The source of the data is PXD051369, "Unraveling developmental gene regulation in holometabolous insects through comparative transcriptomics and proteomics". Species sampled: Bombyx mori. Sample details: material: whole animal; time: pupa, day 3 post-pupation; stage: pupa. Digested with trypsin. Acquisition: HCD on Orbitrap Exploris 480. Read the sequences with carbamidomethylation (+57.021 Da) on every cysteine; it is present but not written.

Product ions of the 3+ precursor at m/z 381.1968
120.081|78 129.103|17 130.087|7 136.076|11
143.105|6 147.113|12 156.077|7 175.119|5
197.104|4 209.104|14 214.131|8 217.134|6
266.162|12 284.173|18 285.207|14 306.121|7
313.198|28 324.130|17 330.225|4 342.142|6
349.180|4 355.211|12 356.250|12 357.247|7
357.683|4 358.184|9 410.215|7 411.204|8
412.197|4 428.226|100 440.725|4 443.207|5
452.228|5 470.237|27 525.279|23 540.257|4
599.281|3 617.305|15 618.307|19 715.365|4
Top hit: RGVDPFDAHK (prob. 0.99)
Intensity explained: 77%; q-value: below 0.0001; Observed mass: 1140.569 Da; Order not fixed by the main ion series: R1-G2
Matched peaks: 147.113 -> y1 +K; 284.173 -> y2 +H; 355.211 -> y3 +A; 470.237 -> y4 +D; 617.305 -> y5 +F; 357.683 -> y6++ +P; 214.131 -> b2 +RG; 313.198 -> b3 +V; 428.226 -> b4 +D; 525.279 -> b5 +P; 129.103 -> y1-H2O; 130.087 -> y1-NH3; 266.162 -> y2-H2O; 452.228 -> y4-H2O; 197.104 -> b2-NH3; 410.215 -> b4-H2O; 411.204 -> b4-NH3; 285.207 -> a3; 209.104 -> internal AH; 324.130 -> internal DAH; 120.081 -> F immonium